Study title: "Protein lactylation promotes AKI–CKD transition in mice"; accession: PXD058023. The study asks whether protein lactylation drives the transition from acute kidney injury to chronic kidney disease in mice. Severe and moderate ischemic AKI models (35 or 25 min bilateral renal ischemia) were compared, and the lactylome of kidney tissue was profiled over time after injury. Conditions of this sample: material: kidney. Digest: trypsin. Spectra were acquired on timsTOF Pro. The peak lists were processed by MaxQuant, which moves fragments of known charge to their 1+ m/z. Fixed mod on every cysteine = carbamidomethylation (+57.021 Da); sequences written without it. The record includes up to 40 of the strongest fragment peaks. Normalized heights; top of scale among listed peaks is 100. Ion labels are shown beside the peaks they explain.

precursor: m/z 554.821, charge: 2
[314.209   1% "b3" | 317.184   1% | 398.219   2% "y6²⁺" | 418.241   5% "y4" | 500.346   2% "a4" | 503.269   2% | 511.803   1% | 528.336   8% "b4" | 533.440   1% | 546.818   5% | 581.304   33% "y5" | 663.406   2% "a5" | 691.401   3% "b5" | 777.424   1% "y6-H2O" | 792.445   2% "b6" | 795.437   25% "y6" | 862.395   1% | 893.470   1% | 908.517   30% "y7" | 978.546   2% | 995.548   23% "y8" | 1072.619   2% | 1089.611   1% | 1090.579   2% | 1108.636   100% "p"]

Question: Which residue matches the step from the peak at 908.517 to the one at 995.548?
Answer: A gap of 87.031 fits serine (S), residue mass 87.032.

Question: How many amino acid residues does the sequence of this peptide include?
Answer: A total of 9 residues.

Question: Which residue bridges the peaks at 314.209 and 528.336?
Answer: The gap is 214.127, which matches lysine (K) with hydroxyisobutyrylation, residue mass 214.132.

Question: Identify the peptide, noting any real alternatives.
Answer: ISLK(+86.04)YTAAR
Probability: 0.90

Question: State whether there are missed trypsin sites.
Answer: It has none.